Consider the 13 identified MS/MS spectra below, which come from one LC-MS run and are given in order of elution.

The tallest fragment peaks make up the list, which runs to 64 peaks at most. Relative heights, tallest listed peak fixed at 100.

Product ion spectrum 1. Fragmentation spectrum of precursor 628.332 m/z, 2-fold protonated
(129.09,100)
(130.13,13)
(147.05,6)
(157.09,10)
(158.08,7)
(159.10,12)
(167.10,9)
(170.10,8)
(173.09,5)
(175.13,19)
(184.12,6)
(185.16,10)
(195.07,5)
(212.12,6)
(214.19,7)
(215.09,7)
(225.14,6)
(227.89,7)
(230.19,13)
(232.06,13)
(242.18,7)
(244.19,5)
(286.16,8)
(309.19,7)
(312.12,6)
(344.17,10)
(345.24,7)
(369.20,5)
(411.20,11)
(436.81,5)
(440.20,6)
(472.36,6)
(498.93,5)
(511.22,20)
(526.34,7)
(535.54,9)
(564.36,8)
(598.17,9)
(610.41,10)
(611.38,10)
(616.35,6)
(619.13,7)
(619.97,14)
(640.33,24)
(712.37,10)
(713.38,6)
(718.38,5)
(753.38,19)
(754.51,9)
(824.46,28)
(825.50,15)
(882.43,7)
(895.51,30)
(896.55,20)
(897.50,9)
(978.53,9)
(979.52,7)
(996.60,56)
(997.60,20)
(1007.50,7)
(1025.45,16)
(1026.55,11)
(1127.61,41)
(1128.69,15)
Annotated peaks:
y(1) +R: 175.13
y(2) +H: 312.12
y(3) +G: 369.20
y(4) +A: 440.20
y(5) +A: 511.22
y(6) +E: 640.33
y(7) +L: 753.38
y(8) +A: 824.46
y(9) +A: 895.51
y(10) +T: 996.60
y(10) 2+: 498.93
y(11) +M: 1127.61
y(11) 2+: 564.36
b(6): 616.35
y(1)-H2O: 157.09
y(10)-H2O: 978.53
b(2)-H2O: 242.18
b(3)-NH3: 344.17
a(2): 232.06
y(7) isotope: 754.51
y(8) isotope: 825.50
y(9) isotope: 896.55
y(10) isotope: 997.60
y(11) isotope: 1128.69
Putative IDs: {"KMTAALEAAGHR": "confident"}
Modifications: none | Share of listed intensity explained: 49% | Bonds covered: 11 of 11 | Source protein: Prolyl oligopeptidase family protein (MSMEG_0899, A0QQW4) | Taxon: Mycolicibacterium smegmatis | Neutral mass: 1254.649 Da

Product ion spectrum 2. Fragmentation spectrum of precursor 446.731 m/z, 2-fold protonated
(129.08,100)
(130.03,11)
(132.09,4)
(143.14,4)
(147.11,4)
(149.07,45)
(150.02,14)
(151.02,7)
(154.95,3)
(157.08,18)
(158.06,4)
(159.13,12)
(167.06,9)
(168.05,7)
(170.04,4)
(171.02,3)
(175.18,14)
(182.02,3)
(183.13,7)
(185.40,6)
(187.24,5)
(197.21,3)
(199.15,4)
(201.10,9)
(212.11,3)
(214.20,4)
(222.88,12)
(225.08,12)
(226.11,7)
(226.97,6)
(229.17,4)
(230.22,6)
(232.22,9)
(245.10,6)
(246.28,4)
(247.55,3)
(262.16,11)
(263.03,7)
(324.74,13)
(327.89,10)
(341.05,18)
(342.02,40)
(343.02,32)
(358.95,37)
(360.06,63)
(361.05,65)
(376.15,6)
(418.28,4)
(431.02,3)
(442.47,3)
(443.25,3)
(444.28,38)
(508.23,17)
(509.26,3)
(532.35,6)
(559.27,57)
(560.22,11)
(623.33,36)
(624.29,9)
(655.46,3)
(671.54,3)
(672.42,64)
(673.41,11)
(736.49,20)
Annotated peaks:
y(1) +R: 175.18
y(2) +S: 262.16
y(3) +V: 361.05
y(4) +M[Oxidation]: 508.23
y(5) +D: 623.33
y(6) +L: 736.49
y(7) 2+ +V: 418.28
b(2) +GV: 157.08
b(5) +LDM[Oxidation]: 532.35
y(2)-NH3: 245.10
a(2): 129.08
y(4) isotope: 509.26
y(5) isotope: 624.29
Putative IDs: {"GVLDM[Oxidation]VSR": "confident"}
Modifications: oxidation on M5 | Share of listed intensity explained: 32% | Bonds covered: 7 of 7 | Source protein: Inosine-5'-monophosphate dehydrogenase (guaB, I7G4D6) | Taxon: Mycolicibacterium smegmatis | Neutral mass: 891.447 Da

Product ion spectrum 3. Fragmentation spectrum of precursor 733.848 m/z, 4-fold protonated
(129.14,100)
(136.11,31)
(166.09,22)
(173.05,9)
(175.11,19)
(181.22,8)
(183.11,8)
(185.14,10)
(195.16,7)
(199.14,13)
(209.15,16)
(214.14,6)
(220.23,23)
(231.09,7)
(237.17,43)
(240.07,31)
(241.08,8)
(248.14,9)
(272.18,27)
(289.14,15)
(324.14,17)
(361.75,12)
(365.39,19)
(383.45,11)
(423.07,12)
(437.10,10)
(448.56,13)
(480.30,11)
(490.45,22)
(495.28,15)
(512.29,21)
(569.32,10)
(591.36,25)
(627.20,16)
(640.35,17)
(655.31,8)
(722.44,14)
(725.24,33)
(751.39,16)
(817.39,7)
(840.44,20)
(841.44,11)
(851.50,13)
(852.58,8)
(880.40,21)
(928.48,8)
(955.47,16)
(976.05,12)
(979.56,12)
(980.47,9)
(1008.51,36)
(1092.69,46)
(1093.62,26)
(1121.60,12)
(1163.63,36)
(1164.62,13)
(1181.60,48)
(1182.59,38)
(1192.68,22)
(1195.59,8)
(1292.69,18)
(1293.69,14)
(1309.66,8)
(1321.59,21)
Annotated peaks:
y(1) +R: 175.11
y(4) +EHQ: 569.32
y(5) +A: 640.35
y(7) +AE: 840.44
y(8) +D: 955.47
y(10) +PE: 1181.60
y(10) 2+: 591.36
y(11) +K: 1309.66
y(11) 2+: 655.31
b(2) +VH: 237.17
b(3) 2+ +Q: 183.11
b(4) +F: 512.29
b(5) +D: 627.20
y(6)-H2O: 751.39
b(4)-NH3: 495.28
a(2): 209.15
Y immonium: 136.11
y(7) isotope: 841.44
Putative IDs: {"VHQFDKVEGFIYC[Carbamidomethyl]KPEDAEAEHQR": "confident"}
Modifications: carbamidomethylation on C13 | Share of listed intensity explained: 29% | Bonds covered: 11 of 23 | Source protein: Serine--tRNA ligase (serS, A0R638) | Taxon: Mycolicibacterium smegmatis | Neutral mass: 2931.363 Da

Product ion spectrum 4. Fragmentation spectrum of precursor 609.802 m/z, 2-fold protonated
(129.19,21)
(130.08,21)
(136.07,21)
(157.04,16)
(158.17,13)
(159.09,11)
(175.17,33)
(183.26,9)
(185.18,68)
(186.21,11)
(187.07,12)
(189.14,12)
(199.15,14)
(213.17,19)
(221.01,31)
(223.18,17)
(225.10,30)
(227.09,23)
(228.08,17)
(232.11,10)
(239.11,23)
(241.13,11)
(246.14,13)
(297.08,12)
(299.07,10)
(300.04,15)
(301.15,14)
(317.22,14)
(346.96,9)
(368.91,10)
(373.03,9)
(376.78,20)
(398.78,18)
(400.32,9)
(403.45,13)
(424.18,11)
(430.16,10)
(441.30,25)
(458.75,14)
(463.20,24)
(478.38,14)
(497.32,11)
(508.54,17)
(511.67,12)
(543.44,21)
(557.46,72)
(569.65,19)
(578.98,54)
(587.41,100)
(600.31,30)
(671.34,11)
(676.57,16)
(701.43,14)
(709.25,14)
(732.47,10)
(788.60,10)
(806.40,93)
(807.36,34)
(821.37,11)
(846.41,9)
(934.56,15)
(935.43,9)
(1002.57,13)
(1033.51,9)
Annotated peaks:
y(1) +R: 175.17
y(2) +A: 246.14
y(3) +A: 317.22
y(4) +L: 430.16
y(5) +L: 543.44
y(6) +Q: 671.34
y(9) +SDE: 1002.57
y(1)-H2O: 157.04
b(2)-H2O: 199.15
a(2): 189.14
Putative IDs: {"DTSDEQLLAAR": "probable"}
Modifications: none | Share of listed intensity explained: 12% | Bonds covered: 7 of 10 | Source protein: Methyltransferase small (MSMEI_1852, I7G6P4) | Taxon: Mycolicibacterium smegmatis | Neutral mass: 1217.589 Da

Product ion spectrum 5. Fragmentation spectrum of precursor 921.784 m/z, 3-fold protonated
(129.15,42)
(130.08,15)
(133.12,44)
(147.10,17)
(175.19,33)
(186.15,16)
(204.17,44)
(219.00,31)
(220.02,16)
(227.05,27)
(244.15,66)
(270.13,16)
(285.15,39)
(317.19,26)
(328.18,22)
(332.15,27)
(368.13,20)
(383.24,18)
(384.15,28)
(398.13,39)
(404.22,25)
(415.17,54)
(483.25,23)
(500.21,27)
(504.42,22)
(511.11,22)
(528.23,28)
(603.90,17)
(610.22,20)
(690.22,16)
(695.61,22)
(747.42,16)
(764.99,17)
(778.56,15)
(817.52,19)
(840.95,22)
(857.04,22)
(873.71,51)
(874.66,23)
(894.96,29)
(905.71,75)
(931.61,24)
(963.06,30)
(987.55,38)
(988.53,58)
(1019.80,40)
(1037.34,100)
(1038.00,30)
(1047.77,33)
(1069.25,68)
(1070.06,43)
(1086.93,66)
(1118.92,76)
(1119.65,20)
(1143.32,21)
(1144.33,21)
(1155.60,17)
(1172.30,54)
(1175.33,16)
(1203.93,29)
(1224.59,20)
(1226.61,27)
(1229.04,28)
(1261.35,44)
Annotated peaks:
y(1) +K: 147.10
y(2) +G: 204.17
y(3) +L: 317.19
y(4) +S: 404.22
y(10): 988.53
y(16) 2+: 905.71
y(17) 2+ +D: 963.06
y(18) 2+ +L: 1019.80
y(19) 2+ +V: 1069.25
y(20) 2+ +V: 1118.92
y(21) 2+ +L: 1175.33
y(22) 2+ +G: 1203.93
y(23) 3+ +N: 840.95
b(2) +DQ: 244.15
b(4) +NG: 415.17
b(5) +L: 528.23
b(11) 2+: 603.90
y(1)-H2O: 129.15
y(2)-H2O: 186.15
y(8)-NH3: 817.52
b(2)-NH3: 227.05
b(6)-NH3: 610.22
a(5): 500.21
Putative IDs: {"DQNGLVVLDHDEHM[Oxidation]RPGTTVESLGK": "confident"}
Modifications: oxidation on M14 | Share of listed intensity explained: 41% | Bonds covered: 14 of 24 | Source protein: Acetyl-CoA acetyltransferase (MSMEG_5721, A0R466) | Taxon: Mycolicibacterium smegmatis | Neutral mass: 2762.330 Da

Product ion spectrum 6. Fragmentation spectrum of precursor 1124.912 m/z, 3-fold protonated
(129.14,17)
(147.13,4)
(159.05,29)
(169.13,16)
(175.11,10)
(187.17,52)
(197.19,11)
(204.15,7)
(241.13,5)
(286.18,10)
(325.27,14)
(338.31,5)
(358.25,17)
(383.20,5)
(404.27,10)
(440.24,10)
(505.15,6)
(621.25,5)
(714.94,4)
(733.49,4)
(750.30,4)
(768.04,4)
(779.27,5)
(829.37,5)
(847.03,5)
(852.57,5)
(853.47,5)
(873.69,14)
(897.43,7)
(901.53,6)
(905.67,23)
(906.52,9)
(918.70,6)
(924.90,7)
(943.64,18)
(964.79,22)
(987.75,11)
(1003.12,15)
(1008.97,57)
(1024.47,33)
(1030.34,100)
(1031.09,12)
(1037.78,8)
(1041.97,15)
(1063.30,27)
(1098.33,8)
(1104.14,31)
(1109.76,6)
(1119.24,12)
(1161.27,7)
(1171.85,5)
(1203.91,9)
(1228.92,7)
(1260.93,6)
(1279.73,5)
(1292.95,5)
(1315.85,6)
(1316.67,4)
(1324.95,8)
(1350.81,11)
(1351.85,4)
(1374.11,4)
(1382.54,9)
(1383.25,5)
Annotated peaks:
y(1) +K: 147.13
y(2) +G: 204.15
y(4) +SL: 404.27
y(7) +TVE: 733.49
y(13) 2+: 714.94
y(16) 2+ +HDE: 905.67
y(22) 2+: 1203.91
y(23) 2+ +N: 1260.93
y(24) 2+ +Q: 1324.95
y(25) 2+ +D: 1382.54
y(28) 3+ +PVK: 1030.34
y(29) 3+ +V: 1063.30
b(2) +SV: 187.17
b(3) +V: 286.18
b(4) +P: 383.20
b(8): 853.47
b(10) +NG: 1024.47
b(19) 2+: 1041.97
y(1)-H2O: 129.14
y(24)-H2O 2+: 1315.85
b(2)-H2O: 169.13
a(2) or y(3) 2+: 159.05
y(26) 3+ or b(18)-NH3 2+: 964.79
Putative IDs: {"SVVPVKDQNGLVVLDHDEHM[Oxidation]RPGTTVESLGK": "confident"}
Modifications: oxidation on M20 | Share of listed intensity explained: 52% | Bonds covered: 15 of 30 | Source protein: Acetyl-CoA acetyltransferase (MSMEG_5721, A0R466) | Taxon: Mycolicibacterium smegmatis | Neutral mass: 3371.714 Da

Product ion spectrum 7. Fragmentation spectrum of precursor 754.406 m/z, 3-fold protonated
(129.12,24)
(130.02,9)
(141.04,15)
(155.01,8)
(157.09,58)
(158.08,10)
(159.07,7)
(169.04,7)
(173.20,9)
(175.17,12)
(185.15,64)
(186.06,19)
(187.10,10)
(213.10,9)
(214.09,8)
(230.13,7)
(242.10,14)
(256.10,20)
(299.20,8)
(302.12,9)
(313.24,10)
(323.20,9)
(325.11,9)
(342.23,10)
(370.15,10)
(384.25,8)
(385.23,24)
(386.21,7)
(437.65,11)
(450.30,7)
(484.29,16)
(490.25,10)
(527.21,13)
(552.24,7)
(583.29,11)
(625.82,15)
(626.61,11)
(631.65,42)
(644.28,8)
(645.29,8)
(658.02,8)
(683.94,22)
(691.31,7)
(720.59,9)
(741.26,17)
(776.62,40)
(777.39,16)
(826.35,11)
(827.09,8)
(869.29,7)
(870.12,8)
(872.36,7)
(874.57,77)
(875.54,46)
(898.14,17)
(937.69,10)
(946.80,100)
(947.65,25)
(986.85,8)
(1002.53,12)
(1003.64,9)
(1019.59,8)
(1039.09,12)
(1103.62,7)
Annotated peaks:
y(1) +R: 175.17
y(3) +PL: 385.23
y(4) +V: 484.29
y(5) +V: 583.29
y(6) +H: 720.59
y(8) +PG: 874.57
y(9) +K: 1002.53
y(10) +T: 1103.62
y(10) 2+: 552.24
y(11) 2+ +F: 625.82
y(13) 2+ +DD: 741.26
y(14) 2+ +A: 776.62
y(15) 2+ +V: 826.35
y(16) 2+ +S: 869.29
y(17) 2+ +G: 898.14
y(18) 2+ +P: 946.80
y(18) 3+: 631.65
y(20) 2+ +AN: 1039.09
b(2) +AL: 185.15
b(3) +A: 256.10
b(4) +N: 370.15
y(18)-H2O 2+: 937.69
a(4): 342.23
a(2) or y(1)-H2O: 157.09
y(3) isotope: 386.21
y(8) isotope: 875.54
Putative IDs: {"ALANPGSVADDFTKPGHVVPLR": "confident"}
Modifications: none | Share of listed intensity explained: 62% | Bonds covered: 17 of 21 | Source protein: Riboflavin biosynthesis protein RibBA (ribAB, I7GAE8) | Taxon: Mycolicibacterium smegmatis | Neutral mass: 2260.196 Da

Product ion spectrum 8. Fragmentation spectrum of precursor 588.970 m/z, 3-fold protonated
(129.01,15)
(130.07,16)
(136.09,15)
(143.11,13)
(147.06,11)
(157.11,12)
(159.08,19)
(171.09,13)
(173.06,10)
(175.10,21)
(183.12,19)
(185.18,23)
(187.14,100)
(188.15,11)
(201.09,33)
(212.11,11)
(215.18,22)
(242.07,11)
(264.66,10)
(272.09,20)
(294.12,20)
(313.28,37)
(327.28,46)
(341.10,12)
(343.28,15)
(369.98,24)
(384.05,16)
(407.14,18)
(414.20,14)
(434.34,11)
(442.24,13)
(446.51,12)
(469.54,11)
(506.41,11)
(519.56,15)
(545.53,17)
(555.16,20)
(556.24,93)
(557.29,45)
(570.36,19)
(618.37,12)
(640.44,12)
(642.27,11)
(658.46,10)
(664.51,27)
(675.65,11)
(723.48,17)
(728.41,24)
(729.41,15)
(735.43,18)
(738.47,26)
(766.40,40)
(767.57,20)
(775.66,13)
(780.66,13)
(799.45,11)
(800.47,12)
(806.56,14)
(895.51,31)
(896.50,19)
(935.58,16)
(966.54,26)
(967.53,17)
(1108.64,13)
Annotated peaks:
y(1) +K: 147.06
y(2) +M[Oxidation]: 294.12
y(3) +L: 407.14
y(4) +Y: 570.36
y(6) +SA: 728.41
y(7) +A: 799.45
b(2) +DR: 272.09
b(4) +GI: 442.24
b(6) +GG: 556.24
b(7) 2+ +P: 327.28
b(8) +I: 766.40
b(8) 2+: 384.05
b(9) +E: 895.51
b(10) +A: 966.54
b(11) 2+ +A: 519.56
y(1)-NH3: 130.07
Y immonium: 136.09
b(6) isotope: 557.29
y(6) isotope: 729.41
b(8) isotope: 767.57
b(9) isotope: 896.50
b(10) isotope: 967.53
Putative IDs: {"DRGIGGPIEAASAYLM[Oxidation]K": "confident"}
Modifications: oxidation on M16 | Share of listed intensity explained: 42% | Bonds covered: 12 of 16 | Source protein: Inositol-3-phosphate synthase (ino1, A0R7G6) | Taxon: Mycolicibacterium smegmatis | Neutral mass: 1763.888 Da

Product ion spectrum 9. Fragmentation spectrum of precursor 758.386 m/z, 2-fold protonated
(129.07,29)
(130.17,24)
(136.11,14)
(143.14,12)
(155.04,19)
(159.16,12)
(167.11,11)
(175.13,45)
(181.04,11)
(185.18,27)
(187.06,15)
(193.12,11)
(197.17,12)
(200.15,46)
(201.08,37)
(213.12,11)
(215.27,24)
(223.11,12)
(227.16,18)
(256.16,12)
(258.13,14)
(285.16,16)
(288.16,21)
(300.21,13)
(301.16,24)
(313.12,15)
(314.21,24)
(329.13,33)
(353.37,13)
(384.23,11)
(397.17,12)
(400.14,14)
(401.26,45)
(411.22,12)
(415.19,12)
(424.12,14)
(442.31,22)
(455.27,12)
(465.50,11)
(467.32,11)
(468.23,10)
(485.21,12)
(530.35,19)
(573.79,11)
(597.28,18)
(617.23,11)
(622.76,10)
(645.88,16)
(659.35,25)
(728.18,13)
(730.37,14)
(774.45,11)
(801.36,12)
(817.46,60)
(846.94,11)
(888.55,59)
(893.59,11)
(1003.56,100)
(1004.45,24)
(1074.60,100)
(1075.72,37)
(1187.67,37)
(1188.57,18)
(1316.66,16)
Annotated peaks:
y(1) +R: 175.13
y(2) +L: 288.16
y(3) +L: 401.26
y(4) +E: 530.35
y(5) +E: 659.35
y(6) +A: 730.37
y(7) +S: 817.46
y(8) +A: 888.55
y(9) +D: 1003.56
y(10) +A: 1074.60
y(11) +L: 1187.67
y(12) +E: 1316.66
b(2) +GA: 129.07
b(3) +A: 200.15
b(4) +E: 329.13
b(5) +L: 442.31
y(3)-NH3: 384.23
a(4): 301.16
a(6): 485.21
y(9) isotope: 1004.45
y(10) isotope: 1075.72
y(11) isotope: 1188.57
Putative IDs: {"GAAELADASAEELLR": "confident"}
Modifications: none | Share of listed intensity explained: 57% | Bonds covered: 13 of 14 | Source protein: Adenosine 5'-phosphosulfate reductase (cysH, A0R0W2) | Taxon: Mycolicibacterium smegmatis | Neutral mass: 1514.757 Da

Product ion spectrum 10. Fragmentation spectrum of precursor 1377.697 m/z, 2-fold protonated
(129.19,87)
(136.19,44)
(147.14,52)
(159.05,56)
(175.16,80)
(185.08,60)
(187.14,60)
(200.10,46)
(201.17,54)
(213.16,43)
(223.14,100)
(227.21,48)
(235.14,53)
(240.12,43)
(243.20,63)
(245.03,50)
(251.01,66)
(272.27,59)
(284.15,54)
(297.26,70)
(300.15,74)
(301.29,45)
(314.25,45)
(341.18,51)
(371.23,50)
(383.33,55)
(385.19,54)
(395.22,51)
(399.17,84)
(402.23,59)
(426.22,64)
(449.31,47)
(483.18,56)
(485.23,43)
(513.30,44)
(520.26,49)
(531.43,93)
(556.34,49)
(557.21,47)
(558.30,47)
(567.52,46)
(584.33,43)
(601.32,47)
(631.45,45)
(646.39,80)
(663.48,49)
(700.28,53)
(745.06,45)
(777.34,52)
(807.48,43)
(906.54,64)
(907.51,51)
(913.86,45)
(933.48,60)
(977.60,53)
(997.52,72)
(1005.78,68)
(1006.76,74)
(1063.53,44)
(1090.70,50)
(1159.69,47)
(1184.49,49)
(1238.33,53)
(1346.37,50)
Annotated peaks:
y(1) +K: 147.14
y(4) +LAA: 402.23
y(5) +E: 531.43
y(6) +D: 646.39
y(9) +SSL: 933.48
b(2) +HI: 251.01
b(5) +GPD: 520.26
b(8) +ESA: 807.48
b(9) +V: 906.54
b(10) +A: 977.60
y(1)-H2O: 129.19
y(2)-H2O: 200.10
a(2): 223.14
Putative IDs: {"HIGPDESAVATM[Oxidation]LDVIGVSSLDELAAK": "probable"}
Modifications: oxidation on M12 | Share of listed intensity explained: 24% | Bonds covered: 10 of 26 | Source protein: Glycine dehydrogenase (decarboxylating) (gcvP, A0QYF7) | Taxon: Mycolicibacterium smegmatis | Neutral mass: 2753.379 Da

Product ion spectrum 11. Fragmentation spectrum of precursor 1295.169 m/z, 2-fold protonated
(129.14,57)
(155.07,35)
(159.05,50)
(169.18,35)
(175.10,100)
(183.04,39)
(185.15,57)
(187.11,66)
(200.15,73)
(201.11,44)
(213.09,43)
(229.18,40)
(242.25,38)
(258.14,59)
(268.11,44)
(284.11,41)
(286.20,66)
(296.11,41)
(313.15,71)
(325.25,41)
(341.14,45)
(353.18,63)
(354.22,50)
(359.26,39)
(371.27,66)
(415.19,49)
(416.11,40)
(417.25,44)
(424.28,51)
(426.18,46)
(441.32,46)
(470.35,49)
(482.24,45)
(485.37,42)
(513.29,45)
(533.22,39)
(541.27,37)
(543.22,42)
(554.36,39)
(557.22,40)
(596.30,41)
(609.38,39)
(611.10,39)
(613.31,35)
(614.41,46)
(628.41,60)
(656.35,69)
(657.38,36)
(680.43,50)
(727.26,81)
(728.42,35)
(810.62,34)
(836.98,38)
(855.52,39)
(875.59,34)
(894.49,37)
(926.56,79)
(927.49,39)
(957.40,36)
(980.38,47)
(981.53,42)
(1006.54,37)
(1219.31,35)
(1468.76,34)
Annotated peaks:
y(1) +R: 175.10
y(10): 980.38
b(2) +DA: 187.11
b(3) +V: 286.20
b(4) +E: 415.19
b(5) +Q: 543.22
b(6) +L: 656.35
b(7) +A: 727.26
b(8) +Q: 855.52
b(9) +A: 926.56
b(3)-H2O: 268.11
b(10)-NH3: 1006.54
a(2): 159.05
a(3): 258.14
b(6) isotope: 657.38
b(7) isotope: 728.42
b(9) isotope: 927.49
Putative IDs: {"DAVEQLAQAPVPAYGVSTGFGALATR": "probable"}
Modifications: none | Share of listed intensity explained: 31% | Bonds covered: 10 of 25 | Source protein: Histidine ammonia-lyase (hutH, A0QRN7) | Taxon: Mycolicibacterium smegmatis | Neutral mass: 2588.323 Da

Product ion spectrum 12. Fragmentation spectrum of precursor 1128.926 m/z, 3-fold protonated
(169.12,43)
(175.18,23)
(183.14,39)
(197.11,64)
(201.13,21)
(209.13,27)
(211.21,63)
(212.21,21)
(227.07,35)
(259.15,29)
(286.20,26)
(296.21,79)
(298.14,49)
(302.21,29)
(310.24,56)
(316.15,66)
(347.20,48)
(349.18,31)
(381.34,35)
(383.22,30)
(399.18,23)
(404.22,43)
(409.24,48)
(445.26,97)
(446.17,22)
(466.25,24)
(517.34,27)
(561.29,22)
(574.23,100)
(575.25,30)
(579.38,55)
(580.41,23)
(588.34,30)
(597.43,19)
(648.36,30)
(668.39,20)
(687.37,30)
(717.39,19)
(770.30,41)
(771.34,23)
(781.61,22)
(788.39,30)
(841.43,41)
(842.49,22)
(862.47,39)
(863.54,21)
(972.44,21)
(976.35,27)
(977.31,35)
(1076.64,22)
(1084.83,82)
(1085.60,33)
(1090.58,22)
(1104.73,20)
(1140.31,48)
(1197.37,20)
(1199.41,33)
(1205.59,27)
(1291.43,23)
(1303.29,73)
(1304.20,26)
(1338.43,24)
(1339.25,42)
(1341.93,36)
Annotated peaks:
y(3) +AEK: 347.20
y(4) +G: 404.22
y(5) +L: 517.34
y(6) +A: 588.34
y(7) +E: 717.39
y(8) +A: 788.39
y(10) +AL: 972.44
y(20) 2+: 976.35
y(28) 2+: 1338.43
b(2) +IP: 211.21
b(3) +V: 310.24
b(4) +V: 409.24
b(6) +ST: 597.43
b(8) +IA: 781.61
b(14) 2+: 668.39
b(6)-H2O: 579.38
a(2): 183.14
y(2)-NH3 or y(5) 2+: 259.15
b(6)-H2O isotope: 580.41
Putative IDs: {"IPVVSTIAPDADGVVHNINADTAAAALAEALGAEK": "probable"}
Modifications: none | Share of listed intensity explained: 28% | Bonds covered: 15 of 34 | Source protein: Acetylglutamate kinase (argB, A0QYT0) | Taxon: Mycolicibacterium smegmatis | Neutral mass: 3383.756 Da

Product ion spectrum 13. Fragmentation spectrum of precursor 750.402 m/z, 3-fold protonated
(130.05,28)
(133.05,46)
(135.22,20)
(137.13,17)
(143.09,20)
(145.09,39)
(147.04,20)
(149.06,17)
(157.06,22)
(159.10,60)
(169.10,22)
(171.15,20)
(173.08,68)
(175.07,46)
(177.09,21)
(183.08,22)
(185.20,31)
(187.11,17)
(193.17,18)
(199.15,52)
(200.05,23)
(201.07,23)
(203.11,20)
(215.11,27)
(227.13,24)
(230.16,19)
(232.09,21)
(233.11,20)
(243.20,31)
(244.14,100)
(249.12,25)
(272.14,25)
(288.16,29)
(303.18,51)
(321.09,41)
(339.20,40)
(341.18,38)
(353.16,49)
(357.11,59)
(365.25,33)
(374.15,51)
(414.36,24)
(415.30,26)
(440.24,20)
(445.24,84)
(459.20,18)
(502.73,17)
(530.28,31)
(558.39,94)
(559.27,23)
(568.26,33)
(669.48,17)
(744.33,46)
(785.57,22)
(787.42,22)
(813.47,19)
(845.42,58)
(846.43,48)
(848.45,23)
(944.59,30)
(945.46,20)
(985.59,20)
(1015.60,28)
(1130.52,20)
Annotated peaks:
y(1) +R: 175.07
y(2) +G: 232.09
y(3) +A: 303.18
y(4) +A: 374.15
y(5) +A: 445.24
y(6) +L: 558.39
y(7) +W: 744.33
y(8) +T: 845.42
y(9) +V: 944.59
y(10) +A: 1015.60
y(11) +D: 1130.52
b(2) +TA: 173.08
b(3) +A: 244.14
b(4) +I: 357.11
b(9): 848.45
y(1)-H2O: 157.06
y(2)-NH3: 215.11
b(4)-H2O: 339.20
b(5)-H2O: 440.24
b(7)-H2O: 568.26
a(2): 145.09
W immonium: 159.10
y(6) isotope: 559.27
y(9) isotope: 945.46
Putative IDs: {"TAAITGAYVALSDAVTWLAAAGR": "confident"}
Modifications: none | Share of listed intensity explained: 51% | Bonds covered: 15 of 22 | Source protein: Ribonuclease PH (rph, A0R1W8) | Taxon: Mycolicibacterium smegmatis | Neutral mass: 2248.184 Da

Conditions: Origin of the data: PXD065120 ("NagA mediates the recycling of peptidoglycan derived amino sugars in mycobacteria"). Sampled organism(s): Mycolicibacterium smegmatis. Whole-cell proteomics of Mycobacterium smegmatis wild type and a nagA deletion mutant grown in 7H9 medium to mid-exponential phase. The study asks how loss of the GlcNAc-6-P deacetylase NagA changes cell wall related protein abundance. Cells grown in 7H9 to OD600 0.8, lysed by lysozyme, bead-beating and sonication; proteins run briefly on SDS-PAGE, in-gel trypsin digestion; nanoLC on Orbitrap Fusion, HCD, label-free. Experimental condition: material: whole cells; medium: Middlebrook 7H9; time: mid-exponential phase (OD600 0.8); genotype: nagA deletion mutant. Digest: trypsin. The mass spectrometer was Orbitrap Fusion. Fragment m/z values are accurate only to about 0.5.